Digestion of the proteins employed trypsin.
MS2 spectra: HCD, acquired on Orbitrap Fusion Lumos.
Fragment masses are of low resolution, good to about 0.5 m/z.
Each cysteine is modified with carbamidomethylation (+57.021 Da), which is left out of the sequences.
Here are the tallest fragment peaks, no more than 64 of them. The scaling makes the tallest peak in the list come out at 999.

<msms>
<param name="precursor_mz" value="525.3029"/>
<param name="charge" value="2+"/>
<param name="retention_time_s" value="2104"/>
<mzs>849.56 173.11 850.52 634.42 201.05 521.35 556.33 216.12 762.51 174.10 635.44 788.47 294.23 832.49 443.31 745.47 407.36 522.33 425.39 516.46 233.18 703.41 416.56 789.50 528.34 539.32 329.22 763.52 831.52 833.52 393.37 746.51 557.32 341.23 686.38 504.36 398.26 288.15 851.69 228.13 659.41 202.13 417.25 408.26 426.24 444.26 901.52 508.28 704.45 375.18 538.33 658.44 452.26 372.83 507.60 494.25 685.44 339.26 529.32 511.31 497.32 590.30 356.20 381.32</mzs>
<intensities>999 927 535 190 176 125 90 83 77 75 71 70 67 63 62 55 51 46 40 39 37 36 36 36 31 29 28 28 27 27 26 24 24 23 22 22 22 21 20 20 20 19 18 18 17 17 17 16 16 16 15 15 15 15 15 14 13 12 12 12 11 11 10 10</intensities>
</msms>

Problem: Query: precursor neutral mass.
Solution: 1048.591 Da, which is the difference m/z − 1.00728 multiplied by 2.

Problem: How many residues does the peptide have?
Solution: A total of 9 residues.

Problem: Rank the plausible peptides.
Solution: SISQINLFK - confident

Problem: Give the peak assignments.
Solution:
173.11 a(2)
201.05 b(2)
288.15 b(3)
294.23 y(2)
398.26 b(4)-H2O
407.36 y(3)
408.26 y(3) 13C
425.39 y(7)++
504.36 y(4)-NH3
516.46 precursor-H2O++
521.35 y(4)
522.33 y(4) 13C
634.42 y(5)
635.44 y(5) 13C
745.47 y(6)-NH3
746.51 y(6)-NH3 13C
762.51 y(6)
763.52 y(6) 13C
831.52 y(7)-H2O
832.49 y(7)-NH3
833.52 y(7)-NH3 13C
849.56 y(7)
850.52 y(7) 13C

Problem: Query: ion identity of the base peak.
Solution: Peak m/z 849.56 -> y(7): the last 7 residues (SQINLFK), charge 1+.

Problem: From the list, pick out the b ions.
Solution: b2 and b3.

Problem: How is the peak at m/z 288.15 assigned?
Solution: The peak at m/z 288.15 is assigned to b(3), which represents the first 3 residues (SIS), charge 1+.